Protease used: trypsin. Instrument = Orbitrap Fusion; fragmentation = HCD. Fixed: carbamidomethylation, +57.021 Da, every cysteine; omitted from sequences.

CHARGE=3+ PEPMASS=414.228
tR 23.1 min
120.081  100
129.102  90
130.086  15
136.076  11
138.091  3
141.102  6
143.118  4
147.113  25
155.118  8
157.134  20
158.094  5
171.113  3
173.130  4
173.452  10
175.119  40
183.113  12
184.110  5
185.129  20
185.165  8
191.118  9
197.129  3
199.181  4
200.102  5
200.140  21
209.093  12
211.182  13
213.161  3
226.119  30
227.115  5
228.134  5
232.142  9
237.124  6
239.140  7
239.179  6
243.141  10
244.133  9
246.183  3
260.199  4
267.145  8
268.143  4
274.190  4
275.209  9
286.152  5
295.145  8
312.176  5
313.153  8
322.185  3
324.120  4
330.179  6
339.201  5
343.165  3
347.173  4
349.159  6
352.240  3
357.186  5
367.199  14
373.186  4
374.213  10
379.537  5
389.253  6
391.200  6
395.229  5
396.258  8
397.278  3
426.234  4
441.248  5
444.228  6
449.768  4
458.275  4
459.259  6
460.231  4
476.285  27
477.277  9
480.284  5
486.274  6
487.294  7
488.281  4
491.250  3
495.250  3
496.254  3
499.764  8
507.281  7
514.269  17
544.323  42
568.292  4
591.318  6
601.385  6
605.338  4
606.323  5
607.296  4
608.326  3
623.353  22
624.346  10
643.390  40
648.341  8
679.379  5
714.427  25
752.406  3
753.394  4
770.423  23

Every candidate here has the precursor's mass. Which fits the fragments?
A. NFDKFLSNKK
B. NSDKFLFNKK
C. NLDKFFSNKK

Option: C; peptide: NLDKFFSNKK.

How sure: 99%
Peak assignments:
120.081  immonium F
129.102  y1-18
476.285  y4
147.113  y1
770.423  y6
623.353  y5
200.140  a2
130.086  y1-17
275.209  y2
507.281  y8^2+
391.200  DKF internal
389.253  y3
459.259  y4-17
330.179  SNK internal
228.134  b2
312.176  y5^2+
441.248  y7-17^2+
606.323  y5-17
449.768  y7^2+
753.394  y6-17
458.275  y4-18
605.338  y5-18
343.165  b3
752.406  y6-18